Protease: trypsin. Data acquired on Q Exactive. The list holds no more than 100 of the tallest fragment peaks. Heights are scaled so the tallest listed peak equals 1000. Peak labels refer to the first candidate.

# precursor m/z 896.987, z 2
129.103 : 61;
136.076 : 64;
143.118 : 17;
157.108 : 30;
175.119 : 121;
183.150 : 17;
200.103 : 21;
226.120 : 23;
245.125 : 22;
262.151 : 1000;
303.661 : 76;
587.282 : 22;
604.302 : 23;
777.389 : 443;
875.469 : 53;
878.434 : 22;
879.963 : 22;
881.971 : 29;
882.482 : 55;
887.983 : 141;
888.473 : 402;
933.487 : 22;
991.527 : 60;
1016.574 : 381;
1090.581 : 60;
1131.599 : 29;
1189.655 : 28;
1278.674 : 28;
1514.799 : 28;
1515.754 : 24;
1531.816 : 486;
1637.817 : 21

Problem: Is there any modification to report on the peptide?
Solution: Modifications to report: none.

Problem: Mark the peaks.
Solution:
262.151 → y2
1531.816 → b15
777.389 → b7
888.473 → precursor-17^2
1016.574 → y10
887.983 → precursor-18^2
175.119 → y1
991.527 → b9
1090.581 → b10
157.108 → y1-18
1131.599 → y11
1514.799 → b15-17
1278.674 → y12
1189.655 → b11
604.302 → y6
587.282 → y6-17
245.125 → y2-17
878.434 → b8

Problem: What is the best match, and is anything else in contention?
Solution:
1. RASSIFDTLVVGVADSR (high)

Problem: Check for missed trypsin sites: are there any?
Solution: 1 skipped, after R1.

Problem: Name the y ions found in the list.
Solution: y1, y2, y6, y10, y11 and y12.

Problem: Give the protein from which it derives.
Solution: Phosphopantetheine adenylyltransferase (coaD, A0AA88Z8K4, Burkholderia cepacia), residues 23 to 39 (other genes whose proteins hold it: 1).

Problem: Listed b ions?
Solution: b7, b8, b9, b10, b11 and b15.